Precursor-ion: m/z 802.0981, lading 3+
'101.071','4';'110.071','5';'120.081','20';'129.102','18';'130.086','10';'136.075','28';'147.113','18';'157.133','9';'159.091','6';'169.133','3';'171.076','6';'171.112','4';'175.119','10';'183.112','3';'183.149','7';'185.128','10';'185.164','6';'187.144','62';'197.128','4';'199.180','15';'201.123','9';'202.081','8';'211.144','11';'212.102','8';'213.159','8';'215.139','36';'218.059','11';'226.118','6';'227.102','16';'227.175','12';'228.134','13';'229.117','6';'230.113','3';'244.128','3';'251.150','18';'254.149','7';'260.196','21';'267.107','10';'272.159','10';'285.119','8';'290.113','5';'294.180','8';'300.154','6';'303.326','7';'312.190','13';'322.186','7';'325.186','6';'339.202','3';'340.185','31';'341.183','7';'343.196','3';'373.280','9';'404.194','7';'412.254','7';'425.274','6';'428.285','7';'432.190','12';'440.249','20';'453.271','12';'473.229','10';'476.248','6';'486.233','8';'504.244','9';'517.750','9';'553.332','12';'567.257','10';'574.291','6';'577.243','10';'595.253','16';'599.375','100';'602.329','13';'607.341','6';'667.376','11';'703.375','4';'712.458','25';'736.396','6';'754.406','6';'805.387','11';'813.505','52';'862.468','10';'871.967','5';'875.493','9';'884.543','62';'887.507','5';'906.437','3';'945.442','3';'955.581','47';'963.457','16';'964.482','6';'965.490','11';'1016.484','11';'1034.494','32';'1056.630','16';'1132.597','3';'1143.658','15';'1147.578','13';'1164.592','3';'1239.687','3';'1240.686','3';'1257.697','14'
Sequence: TLGC[+57.0215]YPLTGAINSTAATLPEIIK
Match probability: 99%
Other candidates: none found
Modified residues: carbamidomethylation on C4
Elemental formula: C107H178N26O34S
Theoretical neutral mass: 2403.2719 Da
Precursor mass error: +0.2 ppm
Matched intensity: 74%
Backbone bonds with an ion: 19 of 22
Observed mass: 2403.272 Da
Order not fixed by the main ion series: T1-L2, P6-L7, P19-E20
Fragment matches: 147.113: y1 +K, 260.196: y2 +I, 373.280: y3 +I, 187.144: y3²⁺, 599.375: y5 +PE, 712.458: y6 +L, 813.505: y7 +T, 884.543: y8 +A, 955.581: y9 +A, 1056.630: y10 +T, 1143.658: y11 +S, 1257.697: y12 +N, 215.139: b2 +TL, 272.159: b3 +G, 432.190: b4 +C[+57.0215], 595.253: b5 +Y, 805.387: b7 +PL, 906.437: b8 +T, 963.457: b9 +G, 1034.494: b10 +A, 1147.578: b11 +I, 129.102: y1-H2O, 130.086: y1-NH3, 1239.687: y12-H2O, 1240.686: y12-NH3, 197.128: b2-H2O, 254.149: b3-H2O, 577.243: b5-H2O, 945.442: b9-H2O, 1016.484: b10-H2O, 404.194: a4, 567.257: a5, 157.133: internal-AI-CO, 171.112: internal-LG, 183.149: internal-PL-CO, 185.128: internal-AI, 199.180: internal-II-CO, 202.081: internal-NS, 211.144: internal-PL, 212.102: internal-TGA-H2O, 218.059: internal-GC[+57.0215], 226.118: internal-TAA-H2O, 227.102: internal-PE, 227.175: internal-II, 228.134: internal-IN, 230.113: internal-TGA, 244.128: internal-TAA, 294.180: internal-PLT-H2O, 312.190: internal-PLT, 340.185: internal-LPE, 343.196: internal-LTGA, 440.249: internal-PLTGA, 453.271: internal-LPEI, 553.332: internal-PLTGAI, 136.075: immonium Y

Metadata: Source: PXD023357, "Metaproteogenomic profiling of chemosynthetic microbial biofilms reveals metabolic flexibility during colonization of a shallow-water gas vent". Conditions of this sample: organism: microbial mat metagenome (Epsilon- and Gammaproteobacteria); material: filamentous microbial biofilm; setting: shallow-water marine gas vent, about 3 m depth; extract: total protein, Laemmli buffer and urea, in-gel trypsin digest; method: label-free nanoLC-MS/MS, C18, Q Exactive HF, data-dependent acquisition. The protease here was trypsin.